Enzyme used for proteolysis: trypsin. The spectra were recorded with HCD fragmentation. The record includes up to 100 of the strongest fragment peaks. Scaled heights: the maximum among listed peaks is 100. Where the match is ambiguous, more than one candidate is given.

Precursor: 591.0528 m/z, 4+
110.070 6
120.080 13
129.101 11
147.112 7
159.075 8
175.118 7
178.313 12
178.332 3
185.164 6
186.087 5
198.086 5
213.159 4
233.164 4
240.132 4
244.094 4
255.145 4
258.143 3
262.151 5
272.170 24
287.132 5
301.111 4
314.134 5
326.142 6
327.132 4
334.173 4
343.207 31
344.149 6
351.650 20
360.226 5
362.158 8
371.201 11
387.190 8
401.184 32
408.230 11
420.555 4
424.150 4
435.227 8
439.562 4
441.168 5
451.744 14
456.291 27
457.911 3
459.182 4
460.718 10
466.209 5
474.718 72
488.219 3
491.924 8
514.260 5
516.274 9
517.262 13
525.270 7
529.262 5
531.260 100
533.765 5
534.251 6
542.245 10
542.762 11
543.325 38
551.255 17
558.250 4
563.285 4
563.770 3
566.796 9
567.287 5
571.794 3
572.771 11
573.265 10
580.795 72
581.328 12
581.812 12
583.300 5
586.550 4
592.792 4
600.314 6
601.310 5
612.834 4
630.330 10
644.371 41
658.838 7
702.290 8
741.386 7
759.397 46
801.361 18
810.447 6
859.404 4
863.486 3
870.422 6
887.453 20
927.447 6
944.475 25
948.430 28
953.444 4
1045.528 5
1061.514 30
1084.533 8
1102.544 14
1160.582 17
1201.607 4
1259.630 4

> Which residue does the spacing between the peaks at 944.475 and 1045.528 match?
The gap equals 101.053 and corresponds to threonine (T), which has a residue mass of 101.048.

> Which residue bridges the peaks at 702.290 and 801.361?
For a gap of 99.071, the match is valine (V), with residue mass 99.068.

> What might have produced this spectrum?
- HSHPNEVFLVVGTGQDTSLAPR - 99%

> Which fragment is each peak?
y1 at 175.118, y2 at 272.170, y3 at 343.207, y4 at 456.291, y5 at 543.325, y6 at 644.371, y7 at 759.397, y8 at 887.453, y9 at 944.475, y10 at 1045.528, y11 at 1102.544, y12 at 1201.607, y12 2+ at 601.310, b3 at 362.158, b5 2+ at 287.132, b6 at 702.290, b6 2+ at 351.650, b7 at 801.361, b7 2+ at 401.184, b8 at 948.430, b8 2+ at 474.718, b9 at 1061.514, b9 2+ at 531.260, b10 at 1160.582, b10 2+ at 580.795, b11 2+ at 630.330, b11 3+ at 420.555, b12 2+ at 658.838, b12 3+ at 439.562, y2-NH3 at 255.145, y7-H2O at 741.386, y7-H2O 2+ at 371.201, y8-NH3 at 870.422, y8-H2O 2+ at 435.227, y9-NH3 at 927.447, y10-H2O 2+ at 514.260, y11-H2O at 1084.533, y12-NH3 2+ at 592.792, b3-H2O at 344.149, b8-NH3 2+ at 466.209, b10-H2O 2+ at 571.794, precursor-H2O 4+ at 586.550, int GT at 159.075, int LV-CO at 185.164, int GQ at 186.087, int LV at 213.159, int VGT-H2O at 240.132, int NE at 244.094, int VGT at 258.143, int GQD at 301.111, int VFL at 360.226, imm. H at 110.070, imm. F at 120.080

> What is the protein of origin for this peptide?
Pre-mRNA-splicing factor RSE1 (Rt10032_c08g3614, A0A511KGV0, Rhodotorula toruloides), residues 910 to 931 (other genes whose proteins hold it: 3).